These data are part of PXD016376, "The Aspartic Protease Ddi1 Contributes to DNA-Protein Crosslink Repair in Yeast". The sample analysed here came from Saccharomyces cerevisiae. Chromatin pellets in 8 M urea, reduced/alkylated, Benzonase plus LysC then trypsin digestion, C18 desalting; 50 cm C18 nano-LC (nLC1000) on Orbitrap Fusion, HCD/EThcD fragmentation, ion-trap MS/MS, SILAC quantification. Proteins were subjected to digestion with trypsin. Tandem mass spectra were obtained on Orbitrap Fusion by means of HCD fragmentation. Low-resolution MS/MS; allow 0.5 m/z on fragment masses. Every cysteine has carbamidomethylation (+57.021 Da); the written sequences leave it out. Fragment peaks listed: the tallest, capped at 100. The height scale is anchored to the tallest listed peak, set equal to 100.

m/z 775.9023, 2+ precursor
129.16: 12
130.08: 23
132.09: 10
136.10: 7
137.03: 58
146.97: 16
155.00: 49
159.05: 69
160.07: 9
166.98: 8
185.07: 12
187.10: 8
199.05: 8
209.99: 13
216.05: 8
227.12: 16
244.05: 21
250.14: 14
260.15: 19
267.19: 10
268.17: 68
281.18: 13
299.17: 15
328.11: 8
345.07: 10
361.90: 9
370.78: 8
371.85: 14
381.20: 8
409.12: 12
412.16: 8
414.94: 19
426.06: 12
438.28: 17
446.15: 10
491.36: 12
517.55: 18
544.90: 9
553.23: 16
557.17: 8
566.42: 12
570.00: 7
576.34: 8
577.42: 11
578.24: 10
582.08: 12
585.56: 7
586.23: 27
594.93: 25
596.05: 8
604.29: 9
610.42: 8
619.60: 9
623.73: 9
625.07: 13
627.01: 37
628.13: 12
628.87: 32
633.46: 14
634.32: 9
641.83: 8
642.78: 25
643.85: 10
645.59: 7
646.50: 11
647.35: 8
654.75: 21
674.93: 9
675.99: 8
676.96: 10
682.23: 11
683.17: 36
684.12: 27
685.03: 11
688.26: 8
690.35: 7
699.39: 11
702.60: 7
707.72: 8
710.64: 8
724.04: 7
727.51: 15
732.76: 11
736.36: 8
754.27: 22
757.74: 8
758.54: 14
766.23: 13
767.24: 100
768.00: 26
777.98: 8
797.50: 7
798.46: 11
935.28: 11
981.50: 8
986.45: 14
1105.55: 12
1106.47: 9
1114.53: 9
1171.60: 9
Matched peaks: y1-H2O at 129.16, y1-NH3 at 130.08, y1 at 146.97, imm(W) at 159.05, b2-H2O at 166.98, b2 at 185.07, y2 at 260.15, b3-H2O at 281.18, b3 at 299.17, y3 at 446.15, y8++ at 491.36, b6-NH3 at 553.23, y11++ at 627.01, b7-NH3 at 690.35, y13++ at 727.51, prec-H2O++ at 767.24, b9 at 935.28, y8 at 981.50, b11 at 1105.55, b11 isotope at 1106.47
Best candidate: PSNPSSHEVVAWIK
Est. probability: 99%
Bond coverage: 8 of 13
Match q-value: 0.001
Organism: Saccharomyces cerevisiae